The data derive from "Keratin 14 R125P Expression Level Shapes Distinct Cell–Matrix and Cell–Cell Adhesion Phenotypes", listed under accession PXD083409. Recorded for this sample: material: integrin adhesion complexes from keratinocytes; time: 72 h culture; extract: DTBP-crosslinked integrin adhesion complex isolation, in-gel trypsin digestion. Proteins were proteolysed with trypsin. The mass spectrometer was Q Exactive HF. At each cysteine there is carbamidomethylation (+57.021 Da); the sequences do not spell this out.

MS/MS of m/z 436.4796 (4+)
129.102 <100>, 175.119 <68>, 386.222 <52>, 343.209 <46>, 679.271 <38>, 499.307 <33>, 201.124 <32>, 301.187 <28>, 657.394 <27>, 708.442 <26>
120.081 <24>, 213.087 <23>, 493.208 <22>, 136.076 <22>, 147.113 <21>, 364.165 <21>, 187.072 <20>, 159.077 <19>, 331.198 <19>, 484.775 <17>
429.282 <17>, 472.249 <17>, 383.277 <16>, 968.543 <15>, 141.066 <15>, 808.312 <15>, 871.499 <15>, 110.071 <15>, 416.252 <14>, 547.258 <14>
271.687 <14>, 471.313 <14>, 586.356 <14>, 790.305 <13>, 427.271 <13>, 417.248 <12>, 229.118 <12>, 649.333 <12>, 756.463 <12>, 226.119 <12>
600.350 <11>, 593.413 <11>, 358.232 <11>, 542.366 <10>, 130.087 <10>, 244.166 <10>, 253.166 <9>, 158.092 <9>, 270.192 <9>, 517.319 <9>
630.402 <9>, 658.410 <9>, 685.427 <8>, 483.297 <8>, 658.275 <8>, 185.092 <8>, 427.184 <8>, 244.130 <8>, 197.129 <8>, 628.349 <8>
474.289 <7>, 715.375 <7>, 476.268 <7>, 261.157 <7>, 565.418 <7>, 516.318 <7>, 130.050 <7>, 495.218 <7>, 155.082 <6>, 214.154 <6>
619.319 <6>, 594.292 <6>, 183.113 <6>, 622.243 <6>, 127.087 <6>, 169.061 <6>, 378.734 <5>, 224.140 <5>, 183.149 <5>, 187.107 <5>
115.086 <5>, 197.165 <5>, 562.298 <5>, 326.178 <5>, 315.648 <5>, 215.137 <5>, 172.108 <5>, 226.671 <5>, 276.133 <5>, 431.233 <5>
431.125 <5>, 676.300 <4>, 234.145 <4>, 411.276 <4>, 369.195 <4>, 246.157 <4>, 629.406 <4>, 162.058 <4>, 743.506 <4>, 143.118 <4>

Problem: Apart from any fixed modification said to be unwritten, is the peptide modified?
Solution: Yes. Reportable: oxidation on M5.

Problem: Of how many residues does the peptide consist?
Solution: It contains 16 residues.

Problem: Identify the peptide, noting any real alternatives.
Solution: VEGDM[Oxidation]KVPDVDIKGPK
Conf.: 99%
Also possible: none

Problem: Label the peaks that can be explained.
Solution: 147.113 is y1 +K | 244.166 is y2 +P | 301.187 is y3 +G | 429.282 is y4 +K | 542.366 is y5 +I | 271.687 is y5++ | 657.394 is y6 +D | 756.463 is y7 +V | 378.734 is y7++ | 968.543 is y9 +PD | 484.775 is y9++ | 229.118 is b2 +VE | 676.300 is b6 | 129.102 is y1-H2O | 130.087 is y1-NH3 | 201.124 is a2

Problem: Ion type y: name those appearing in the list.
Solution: y1, y2, y3, y4, y5, y6, y7 and y9.